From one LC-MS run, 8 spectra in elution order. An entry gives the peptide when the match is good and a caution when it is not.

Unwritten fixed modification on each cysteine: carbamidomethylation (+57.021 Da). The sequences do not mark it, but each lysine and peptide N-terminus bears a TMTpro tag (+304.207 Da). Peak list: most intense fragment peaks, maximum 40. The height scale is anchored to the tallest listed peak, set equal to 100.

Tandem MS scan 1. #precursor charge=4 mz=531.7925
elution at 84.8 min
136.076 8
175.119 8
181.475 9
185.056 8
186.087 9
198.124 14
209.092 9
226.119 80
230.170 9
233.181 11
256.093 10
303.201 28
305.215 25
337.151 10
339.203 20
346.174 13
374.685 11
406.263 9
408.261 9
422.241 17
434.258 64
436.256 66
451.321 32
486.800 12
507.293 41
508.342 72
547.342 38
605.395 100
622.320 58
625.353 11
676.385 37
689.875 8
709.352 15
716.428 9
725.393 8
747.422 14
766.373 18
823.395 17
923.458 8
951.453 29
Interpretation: MADSGGQPQLTQPGK with an M+1 precursor
Certainty: firm
Cleavages seen: 10 of 14
Peak annotations:
* 605.395 = y3
* 226.119 = internal QP
* 508.342 = y2
* 436.256 = b1
* 622.320 = b3
* 507.293 = b2
* 451.321 = y1
* 951.453 = b7
* 303.201 = y3 2+
* 305.215 = cleaved tag
* 339.203 = internal PQL
* 766.373 = b5
* 823.395 = b6
* 709.352 = b4
* 198.124 = internal QP-CO
* 716.428 = y4-NH3
* 186.087 = internal GQ
* 408.261 = a1
* 923.458 = a7

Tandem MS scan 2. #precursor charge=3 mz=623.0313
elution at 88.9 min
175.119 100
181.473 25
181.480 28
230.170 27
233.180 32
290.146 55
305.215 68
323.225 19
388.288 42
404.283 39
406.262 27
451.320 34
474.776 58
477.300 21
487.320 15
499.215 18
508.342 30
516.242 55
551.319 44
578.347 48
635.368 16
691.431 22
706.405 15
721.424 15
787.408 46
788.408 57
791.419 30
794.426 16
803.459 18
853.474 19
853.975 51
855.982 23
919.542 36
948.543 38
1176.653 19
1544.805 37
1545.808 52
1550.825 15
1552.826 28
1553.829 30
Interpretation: TATILDKPEDR
Certainty: firm
Cleavages seen: 8 of 10
Protein: D-dopachrome decarboxylase (Ddt, O35215)
Specificity: one end was not made by the enzyme
Peak annotations:
* 175.119 = y1
* 305.215 = cleaved tag
* 474.776 = y5 2+
* 516.242 = y4
* 290.146 = y2
* 578.347 = b3
* 948.543 = y5
* 919.542 = b6
* 406.262 = b1
* 691.431 = b4
* 477.300 = b2
* 1176.653 = y7
* 499.215 = y4-NH3

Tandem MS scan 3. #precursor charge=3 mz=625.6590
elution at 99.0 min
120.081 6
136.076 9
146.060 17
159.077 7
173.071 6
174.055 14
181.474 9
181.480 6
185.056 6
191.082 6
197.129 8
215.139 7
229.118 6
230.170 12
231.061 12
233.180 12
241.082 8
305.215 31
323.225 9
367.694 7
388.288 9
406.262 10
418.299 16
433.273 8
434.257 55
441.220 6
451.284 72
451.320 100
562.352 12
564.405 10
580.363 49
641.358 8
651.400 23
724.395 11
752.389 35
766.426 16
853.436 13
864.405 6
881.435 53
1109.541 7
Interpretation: EW[Trp->Kynurenin]QELDDAEK
Certainty: good
Cleavages seen: 7 of 9
Peak annotations:
* 451.320 = y1
* 434.257 = b1
* 881.435 = b4
* 580.363 = y2
* 752.389 = b3
* 305.215 = cleaved tag
* 651.400 = y3
* 766.426 = y4
* 853.436 = a4
* 562.352 = y2-H2O
* 231.061 = internal DD
* 724.395 = a3
* 406.262 = a1
* 1109.541 = b6
* 864.405 = b4-NH3
* 229.118 = internal LD

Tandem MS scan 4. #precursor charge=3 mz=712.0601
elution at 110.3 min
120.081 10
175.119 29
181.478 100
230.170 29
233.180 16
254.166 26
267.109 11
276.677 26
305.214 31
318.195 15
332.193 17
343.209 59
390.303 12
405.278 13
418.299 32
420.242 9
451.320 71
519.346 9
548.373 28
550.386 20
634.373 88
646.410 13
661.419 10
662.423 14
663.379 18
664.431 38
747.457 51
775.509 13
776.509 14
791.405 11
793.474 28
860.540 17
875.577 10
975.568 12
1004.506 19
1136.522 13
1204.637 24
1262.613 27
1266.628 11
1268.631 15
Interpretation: LTDIIN[Deamidated]NDHENVK
Certainty: good
Not ruled out: LTDIINN[Deamidated]DHENVK, speculative
Cleavages seen: 11 of 12
Peak annotations for the leading candidate:
* 634.373 = b3
* 451.320 = y1
* 747.457 = b4
* 664.431 = y3
* 418.299 = b1
* 305.214 = cleaved tag
* 793.474 = y4
* 1204.637 = b8
* 550.386 = y2
* 860.540 = b5
* 975.568 = b6
* 390.303 = a1
* 519.346 = b2

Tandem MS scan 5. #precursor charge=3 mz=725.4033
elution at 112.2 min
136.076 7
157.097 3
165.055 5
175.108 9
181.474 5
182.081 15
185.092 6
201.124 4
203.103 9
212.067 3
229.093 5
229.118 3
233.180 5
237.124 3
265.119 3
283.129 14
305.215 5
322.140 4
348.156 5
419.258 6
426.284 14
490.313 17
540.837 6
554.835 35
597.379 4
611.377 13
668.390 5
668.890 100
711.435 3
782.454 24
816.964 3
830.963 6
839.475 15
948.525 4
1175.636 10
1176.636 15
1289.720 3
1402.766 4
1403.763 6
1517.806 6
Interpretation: NKQELDINNITTY
Certainty: firm
Cleavages seen: 10 of 12
Protein: Calbindin (Calb1, P12658)
Specificity: one end was not made by the enzyme
Peak annotations:
* 668.890 = b6 2+
* 554.835 = b4 2+
* 782.454 = b8 2+
* 490.313 = b3 2+
* 839.475 = b9 2+
* 182.081 = y1
* 283.129 = y2
* 426.284 = b2 2+
* 611.377 = b5 2+
* 203.103 = internal TT
* 175.108 = internal TT-CO
* 136.076 = Y immonium
* 185.092 = internal TT-H2O
* 419.258 = b1
* 830.963 = b9-NH3 2+
* 305.215 = cleaved tag
* 229.093 = internal NN
* 201.124 = internal LD-CO
* 265.119 = y2-H2O
* 229.118 = internal LD

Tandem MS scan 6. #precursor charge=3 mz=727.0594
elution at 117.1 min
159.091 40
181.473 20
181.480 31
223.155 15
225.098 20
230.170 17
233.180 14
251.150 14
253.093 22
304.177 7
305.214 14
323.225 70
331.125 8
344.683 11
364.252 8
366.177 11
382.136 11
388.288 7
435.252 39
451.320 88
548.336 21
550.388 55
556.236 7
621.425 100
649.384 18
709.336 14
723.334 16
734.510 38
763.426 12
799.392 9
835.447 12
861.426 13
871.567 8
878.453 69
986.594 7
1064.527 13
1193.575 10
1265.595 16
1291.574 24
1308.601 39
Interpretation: unidentified

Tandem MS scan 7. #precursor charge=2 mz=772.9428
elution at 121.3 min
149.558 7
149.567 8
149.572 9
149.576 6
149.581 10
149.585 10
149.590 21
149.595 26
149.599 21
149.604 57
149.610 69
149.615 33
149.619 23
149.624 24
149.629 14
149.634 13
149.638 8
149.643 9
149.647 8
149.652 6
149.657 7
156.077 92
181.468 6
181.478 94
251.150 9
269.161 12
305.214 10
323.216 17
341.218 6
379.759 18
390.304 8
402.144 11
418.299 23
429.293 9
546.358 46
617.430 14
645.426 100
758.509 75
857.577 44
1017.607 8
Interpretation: LQVIVCSATLH
Certainty: firm
Cleavages seen: 8 of 10
Specificity: one end was not made by the enzyme
Peak annotations:
* 645.426 = b3
* 156.077 = y1
* 758.509 = b4
* 546.358 = b2
* 857.577 = b5
* 418.299 = b1
* 617.430 = a3
* 269.161 = y2
* 305.214 = cleaved tag
* 251.150 = y2-H2O
* 390.304 = a1
* 1017.607 = b6
* 341.218 = internal QVI

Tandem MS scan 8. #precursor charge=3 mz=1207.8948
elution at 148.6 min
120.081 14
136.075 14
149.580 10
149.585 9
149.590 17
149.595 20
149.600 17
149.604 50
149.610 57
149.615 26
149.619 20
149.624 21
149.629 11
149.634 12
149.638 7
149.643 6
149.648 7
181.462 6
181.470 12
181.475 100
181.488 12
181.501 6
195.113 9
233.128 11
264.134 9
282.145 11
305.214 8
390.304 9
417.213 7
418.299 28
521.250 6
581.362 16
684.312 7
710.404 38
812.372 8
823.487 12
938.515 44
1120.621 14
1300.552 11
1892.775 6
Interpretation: LYELDISFPPSYPYSEDSSQGEQYMNTR with an M+1 precursor
Certainty: good
Cleavages seen: 9 of 27
Protein: Inositol polyphosphate-5-phosphatase A (Inpp5a, Q7TNC9)
Peak annotations:
* 938.515 = b5
* 710.404 = b3
* 418.299 = b1
* 581.362 = b2
* 120.081 = F immonium
* 1120.621 = b7-H2O
* 136.075 = Y immonium
* 823.487 = b4
* 282.145 = internal PPS
* 1300.552 = y11
* 390.304 = a1
* 264.134 = internal PPS-H2O
* 812.372 = y6
* 305.214 = cleaved tag
* 684.312 = y5
* 521.250 = y4

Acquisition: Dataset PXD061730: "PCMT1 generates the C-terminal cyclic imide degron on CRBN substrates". Species in the dataset: Homo sapiens and Mus musculus. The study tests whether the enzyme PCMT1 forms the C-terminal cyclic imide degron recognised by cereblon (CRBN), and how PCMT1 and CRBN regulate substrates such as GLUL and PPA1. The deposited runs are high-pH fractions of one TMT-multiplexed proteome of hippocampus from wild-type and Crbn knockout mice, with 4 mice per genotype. The sample: run type: fraction series; material: hippocampus; tmt channels: wild type and Crbn knockout mice (4 each); fraction: 7. Proteolysis: trypsin. Measured on Orbitrap Eclipse (HCD).